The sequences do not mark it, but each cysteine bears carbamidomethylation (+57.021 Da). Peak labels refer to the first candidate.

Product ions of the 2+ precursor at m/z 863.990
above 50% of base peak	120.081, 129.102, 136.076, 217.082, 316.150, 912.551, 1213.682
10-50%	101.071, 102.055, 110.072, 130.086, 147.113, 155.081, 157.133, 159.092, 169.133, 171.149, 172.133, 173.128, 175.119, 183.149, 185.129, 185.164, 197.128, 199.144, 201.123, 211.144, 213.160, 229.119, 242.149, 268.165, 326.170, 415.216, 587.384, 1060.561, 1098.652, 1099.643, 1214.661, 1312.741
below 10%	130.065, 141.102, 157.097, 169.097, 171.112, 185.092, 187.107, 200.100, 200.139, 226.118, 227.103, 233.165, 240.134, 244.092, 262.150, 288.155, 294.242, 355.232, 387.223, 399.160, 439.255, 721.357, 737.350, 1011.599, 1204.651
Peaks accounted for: 175.119 [y1] | 262.150 [y2] | 587.384 [y5] | 912.551 [y8] | 1098.652 [y10] | 1213.682 [y11] | 1312.741 [y12] | 217.082 [b2] | 316.150 [b3] | 415.216 [b4] | 288.155 [a3] | 387.223 [a4] | 326.170 [PLD internal] | 439.255 [PLDL internal]
Leading candidate: TDVVVN(+0.98)SVPLDLVLSR - 0.90
Calculated mass: 1725.9513 Da | Matched intensity: 36% | Bond coverage: 9 of 15 | Taxon: Homo sapiens | Observed mass: 1725.965 Da | Residues whose order the peaks leave open: T1-D2, S7-V8, P9-D11, L12-L14

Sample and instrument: Sample from Homo sapiens. Recorded for this sample: material: peripheral blood mononuclear cells; treatment: untreated control; extract: nuclear proteins; method: Q Exactive LC-MS/MS. The peptides come from proteins digested with trypsin. Fragmentation was carried out by HCD.